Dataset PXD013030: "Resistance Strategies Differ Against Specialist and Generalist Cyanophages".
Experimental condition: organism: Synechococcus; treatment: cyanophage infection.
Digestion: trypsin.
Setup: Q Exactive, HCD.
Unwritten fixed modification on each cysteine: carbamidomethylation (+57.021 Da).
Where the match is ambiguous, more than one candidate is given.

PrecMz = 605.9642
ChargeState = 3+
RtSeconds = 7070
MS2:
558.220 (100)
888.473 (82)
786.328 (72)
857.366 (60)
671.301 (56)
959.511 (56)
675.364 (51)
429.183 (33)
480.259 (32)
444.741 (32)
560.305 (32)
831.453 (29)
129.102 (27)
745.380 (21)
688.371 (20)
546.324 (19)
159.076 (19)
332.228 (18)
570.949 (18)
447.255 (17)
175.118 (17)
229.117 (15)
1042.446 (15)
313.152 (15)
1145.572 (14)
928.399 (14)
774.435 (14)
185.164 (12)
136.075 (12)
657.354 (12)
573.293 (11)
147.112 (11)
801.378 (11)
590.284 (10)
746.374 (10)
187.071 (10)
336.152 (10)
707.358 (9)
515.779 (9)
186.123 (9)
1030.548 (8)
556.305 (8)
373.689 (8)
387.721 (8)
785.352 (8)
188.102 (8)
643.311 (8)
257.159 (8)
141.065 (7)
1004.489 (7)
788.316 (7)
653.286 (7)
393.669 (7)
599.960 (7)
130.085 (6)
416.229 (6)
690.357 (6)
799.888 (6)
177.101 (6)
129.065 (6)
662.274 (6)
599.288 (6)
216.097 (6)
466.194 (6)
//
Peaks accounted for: 147.112 -> y1; 332.228 -> y3; 447.255 -> y4; 546.324 -> y5; 675.364 -> y6; 774.435 -> y7; 387.721 -> y7++; 831.453 -> y8; 416.229 -> y8++; 888.473 -> y9; 444.741 -> y9++; 959.511 -> y10; 480.259 -> y10++; 1030.548 -> y11; 515.779 -> y11++; 786.328 -> b7; 857.366 -> b8; 928.399 -> b9; 1042.446 -> b11; 129.102 -> y1-H2O; 130.085 -> y1-NH3; 657.354 -> y6-H2O; 429.183 -> b4-H2O; 558.220 -> b5-H2O; 671.301 -> b6-H2O; 599.960 -> p-H2O+++; 129.065 -> int AG; 186.123 -> int GK; 229.117 -> int ID
Top hit: M(+15.99)AIDEIN(-17.03)AAGGVEVDGKK, probability 0.75
Neutral mass: 1814.871 Da